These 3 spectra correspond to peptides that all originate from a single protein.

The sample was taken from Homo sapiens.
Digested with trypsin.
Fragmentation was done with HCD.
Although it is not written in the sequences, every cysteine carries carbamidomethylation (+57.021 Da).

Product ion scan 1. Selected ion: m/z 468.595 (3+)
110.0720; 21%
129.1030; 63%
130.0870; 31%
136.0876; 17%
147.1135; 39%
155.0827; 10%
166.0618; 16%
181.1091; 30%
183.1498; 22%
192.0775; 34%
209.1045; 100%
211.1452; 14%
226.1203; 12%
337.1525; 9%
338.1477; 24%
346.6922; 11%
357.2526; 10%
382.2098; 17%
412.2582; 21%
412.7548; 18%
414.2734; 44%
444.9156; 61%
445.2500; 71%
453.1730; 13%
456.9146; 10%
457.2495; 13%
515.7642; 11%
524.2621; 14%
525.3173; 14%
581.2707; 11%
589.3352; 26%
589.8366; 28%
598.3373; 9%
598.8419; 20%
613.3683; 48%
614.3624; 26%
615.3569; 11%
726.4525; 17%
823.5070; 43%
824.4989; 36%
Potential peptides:
1. AHEN[+0.9840]KPLAQGPLK, high, 99%
Annotation:
b2	209.10
y12^3 iso1	445.25
y1-18	129.10
y12^3	444.92
y6	613.37
y4	414.27
y8	823.51
y1	147.11
y1-17	130.09
a2	181.11
y11-18^2 iso1	589.84
y11-18^2	589.34
b3	338.15
int(PL-28)	183.15
y8^2	412.26
immonium H	110.07
y7	726.45
int(PL)	211.15
b10^2	524.26
b4	453.17
b5	581.27
y3	357.25
int(GP)	155.08
y11^2	598.34

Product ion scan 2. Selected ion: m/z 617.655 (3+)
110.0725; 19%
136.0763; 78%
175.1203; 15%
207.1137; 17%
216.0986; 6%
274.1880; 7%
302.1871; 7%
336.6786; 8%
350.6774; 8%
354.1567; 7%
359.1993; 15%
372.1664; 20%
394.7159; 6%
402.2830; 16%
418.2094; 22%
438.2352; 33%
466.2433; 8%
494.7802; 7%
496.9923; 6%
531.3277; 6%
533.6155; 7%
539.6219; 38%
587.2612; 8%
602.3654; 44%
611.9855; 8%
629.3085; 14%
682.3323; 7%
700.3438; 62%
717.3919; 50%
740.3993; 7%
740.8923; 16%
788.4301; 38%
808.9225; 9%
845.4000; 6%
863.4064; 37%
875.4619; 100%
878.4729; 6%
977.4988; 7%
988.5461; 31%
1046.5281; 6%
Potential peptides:
1. AYHTNLYLSADAEKVR, high, 99%
Annotation:
y8	875.46
immonium Y	136.08
b6	700.34
y6	717.39
y5	602.37
y7	788.43
y14^3	539.62
b7	863.41
y8^2	438.24
y9	988.55
b3	372.17
immonium H	110.07
a2	207.11
y3	402.28
y6^2	359.20
y1	175.12
y14^2	808.92
b5	587.26
parent-17^3	611.99
int(HTNL)	466.24
b6^2	350.68
b6-18	682.33
y13^2	740.40
b3-18	354.16
y9^2	494.78
y2	274.19
int(TN)	216.10
y7^2	394.72
y4	531.33
b7-18	845.40

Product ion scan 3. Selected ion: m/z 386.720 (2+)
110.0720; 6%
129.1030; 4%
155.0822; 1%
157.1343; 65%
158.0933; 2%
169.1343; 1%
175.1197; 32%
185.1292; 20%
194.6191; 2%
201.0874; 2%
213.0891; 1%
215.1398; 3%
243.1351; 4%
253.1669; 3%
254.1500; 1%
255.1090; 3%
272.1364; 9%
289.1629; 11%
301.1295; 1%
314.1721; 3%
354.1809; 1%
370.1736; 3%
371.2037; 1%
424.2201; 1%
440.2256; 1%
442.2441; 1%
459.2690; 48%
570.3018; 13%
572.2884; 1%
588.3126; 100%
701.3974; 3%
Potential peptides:
1. ALEAVNR, high, 98%
Annotation:
y5	588.31
a2	157.13
y4	459.27
y1	175.12
b2	185.13
y5-18	570.30
y2	289.16
y2-17	272.14
int(LE)	243.14
int(LE-28)	215.14
b3	314.17
y6	701.40
y1-17	158.09
int(EA)	201.09
y4-17	442.24
y3-17	371.20

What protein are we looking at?
Cytosolic 5'-nucleotidase 1A (NT5C1A, Q9BXI3).

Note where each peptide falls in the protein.
ALEAVNR (102-108), AYHTNLYLSADAEKVR (165-180), AHENKPLAQGPLK (239-251).

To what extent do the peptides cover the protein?
36 of 368 residues covered (10%).